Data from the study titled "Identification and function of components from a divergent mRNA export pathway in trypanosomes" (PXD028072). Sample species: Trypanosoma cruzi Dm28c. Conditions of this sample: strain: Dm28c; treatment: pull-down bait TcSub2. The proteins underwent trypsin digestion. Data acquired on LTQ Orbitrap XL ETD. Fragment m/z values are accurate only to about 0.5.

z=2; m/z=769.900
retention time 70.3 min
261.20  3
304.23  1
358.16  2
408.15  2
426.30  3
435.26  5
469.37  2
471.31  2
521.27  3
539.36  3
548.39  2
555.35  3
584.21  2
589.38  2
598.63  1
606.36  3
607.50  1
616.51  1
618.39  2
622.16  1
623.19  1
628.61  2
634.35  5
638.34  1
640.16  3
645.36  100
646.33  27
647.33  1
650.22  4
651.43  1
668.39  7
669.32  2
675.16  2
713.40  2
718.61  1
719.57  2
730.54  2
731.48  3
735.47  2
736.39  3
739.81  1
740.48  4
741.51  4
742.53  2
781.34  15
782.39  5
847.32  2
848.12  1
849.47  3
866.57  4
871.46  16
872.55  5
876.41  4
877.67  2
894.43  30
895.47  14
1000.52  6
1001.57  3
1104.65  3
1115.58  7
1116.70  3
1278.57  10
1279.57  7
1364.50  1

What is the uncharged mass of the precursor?
1537.785 Da, calculated as (m/z − 1.00728) × 2.

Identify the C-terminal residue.
Arginine, written R.

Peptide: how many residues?
Length: 12 residues.

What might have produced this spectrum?
IFYDELLPIMER
Conf.: 99%
Alternative assignments: none in contention

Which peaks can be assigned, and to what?
435.26 = y3, 548.39 = y4, 645.36 = y5, 871.46 = y7, 1000.52 = y8, 1115.58 = y9, 1278.57 = y10, 261.20 = b2, 539.36 = b4, 668.39 = b5, 781.34 = b6, 894.43 = b7, 1104.65 = b9, 740.48 = y6-H2O, 521.27 = b4-H2O, 650.22 = b5-H2O, 876.41 = b7-H2O, 646.33 = y5 iso1, 669.32 = b5 iso1, 782.39 = b6 iso1, 872.55 = y7 iso1, 895.47 = b7 iso1, 1001.57 = y8 iso1, 1116.70 = y9 iso1, 1279.57 = y10 iso1

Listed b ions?
b2, b4, b5, b6, b7 and b9.

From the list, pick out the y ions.
y3, y4, y5, y7, y8, y9 and y10.

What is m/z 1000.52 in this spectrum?
The signal at m/z 1000.52 corresponds to y8, namely the last 8 residues (ELLPIMER), charge 1+.